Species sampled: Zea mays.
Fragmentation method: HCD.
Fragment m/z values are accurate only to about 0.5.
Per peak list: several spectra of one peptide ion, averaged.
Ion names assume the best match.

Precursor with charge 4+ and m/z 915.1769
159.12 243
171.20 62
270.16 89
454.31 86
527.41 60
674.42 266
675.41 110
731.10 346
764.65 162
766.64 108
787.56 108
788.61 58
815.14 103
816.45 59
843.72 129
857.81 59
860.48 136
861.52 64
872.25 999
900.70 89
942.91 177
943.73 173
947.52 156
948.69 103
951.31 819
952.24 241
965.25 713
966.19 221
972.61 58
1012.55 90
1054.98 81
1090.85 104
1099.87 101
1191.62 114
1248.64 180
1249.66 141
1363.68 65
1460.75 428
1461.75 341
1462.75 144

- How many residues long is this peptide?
  Its length is 33 residues.

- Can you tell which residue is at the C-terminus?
  Lysine [K].

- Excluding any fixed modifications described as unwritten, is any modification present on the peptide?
  Yes, it has carbamidomethylation on C31.

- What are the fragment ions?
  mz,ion
454.31,y3+
860.48,y6+
947.52,y7+
1191.62,y9+
1248.64,y10+
1363.68,y11+
1460.75,y12+
731.10,y12++
766.64,y13++
527.41,b5+
787.56,b7+
972.61,b9+
764.65,b14++
815.14,b15++
843.72,b16++
872.25,b17++
965.25,b18++
1099.87,b21++
1090.85,b21-H2O++
674.42,y5+ or b6+
159.12,immonium W
788.61,b7+ isotope
861.52,y6+ isotope
948.69,y7+ isotope
1461.75,y12+ isotope

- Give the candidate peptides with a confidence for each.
  REVAAFLGQTSHETTGGWPTAPDGPFSWGYC(+57.02)FK
Posterior probability: 99%
Not ruled out: none found

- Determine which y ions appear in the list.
  y3, y6, y7, y9, y10, y11, y12 and y13.

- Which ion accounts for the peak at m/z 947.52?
  The ion y7+ accounts for m/z 947.52: the last 7 residues (SWGYCFK), charge 1+.